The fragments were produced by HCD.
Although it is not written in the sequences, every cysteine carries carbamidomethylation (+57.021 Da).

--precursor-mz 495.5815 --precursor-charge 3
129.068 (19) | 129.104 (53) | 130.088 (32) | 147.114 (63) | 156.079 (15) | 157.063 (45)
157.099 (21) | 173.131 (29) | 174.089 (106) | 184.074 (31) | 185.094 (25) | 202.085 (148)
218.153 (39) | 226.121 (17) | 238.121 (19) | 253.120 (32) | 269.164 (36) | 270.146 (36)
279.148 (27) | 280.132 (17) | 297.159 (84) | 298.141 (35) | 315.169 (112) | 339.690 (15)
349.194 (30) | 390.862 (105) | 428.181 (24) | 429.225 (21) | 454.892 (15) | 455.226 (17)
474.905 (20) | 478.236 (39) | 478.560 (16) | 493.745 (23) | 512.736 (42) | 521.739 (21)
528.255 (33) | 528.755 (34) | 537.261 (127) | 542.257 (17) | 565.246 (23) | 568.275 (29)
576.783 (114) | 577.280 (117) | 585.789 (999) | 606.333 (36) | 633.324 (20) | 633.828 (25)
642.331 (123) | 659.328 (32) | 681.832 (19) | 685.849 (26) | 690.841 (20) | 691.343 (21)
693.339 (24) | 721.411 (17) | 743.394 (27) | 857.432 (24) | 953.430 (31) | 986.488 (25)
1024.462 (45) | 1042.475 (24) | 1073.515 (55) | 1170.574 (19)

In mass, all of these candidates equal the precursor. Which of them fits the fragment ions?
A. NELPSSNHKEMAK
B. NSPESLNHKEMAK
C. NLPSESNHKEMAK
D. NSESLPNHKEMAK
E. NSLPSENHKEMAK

Answer: E

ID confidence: 0.99
Fragment ions:
y(1) +K 147.11
y(2) +A 218.15
y(3) +M 349.19
y(4) +E 478.24
y(5) +K 606.33
y(6) +H 743.39
y(7) +N 857.43
y(7)++ 429.23
y(8) +E 986.49
y(8)++ 493.75
y(9) +S 1073.52
y(9)++ 537.26
y(10) +P 1170.57
y(10)++ 585.79
y(10)+++ 390.86
y(11)++ +L 642.33
y(12)++ +S 685.85
b(2) +NS 202.09
b(3) +L 315.17
y(1)-H2O 129.10
y(1)-NH3 130.09
y(9)-H2O++ 528.26
y(10)-H2O++ 576.78
y(10)-NH3++ 577.28
y(11)-H2O++ 633.32
b(2)-H2O 184.07
b(3)-H2O 297.16
b(3)-NH3 298.14
a(2) 174.09
int(PS-CO) 157.10
int(PS) 185.09
int(PSEN) 428.18
int(PSENH) 565.25
int(PSENHK) 693.34
y(9)-H2O++ isotope 528.76
y(11)-H2O++ isotope 633.83